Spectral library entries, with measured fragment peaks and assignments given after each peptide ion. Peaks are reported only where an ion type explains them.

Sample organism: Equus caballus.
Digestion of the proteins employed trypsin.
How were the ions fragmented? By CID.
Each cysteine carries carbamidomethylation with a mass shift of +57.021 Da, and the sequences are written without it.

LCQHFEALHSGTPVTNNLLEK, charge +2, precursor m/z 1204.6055
1196.09(100) p-NH3 2+
1059.53(92) y19-NH3 2+
686.30(81) b5
1223.58(63) b10
1409.75(56) y13
1132.05(49) b20 2+ isotope
1522.83(47) y14
935.50(41) y17 2+
1392.71(35) y13-NH3
1136.51(35) b9
1027.57(34) y9
1195.60(34) p-H2O 2+
1185.66(32) y11
1206.51(31) b10-NH3
831.47(31) y7
999.47(31) b8
1272.67(27) y12
1004.01(26) y18 2+
1131.54(26) b20 2+
616.37(24) y5
Match confidence: high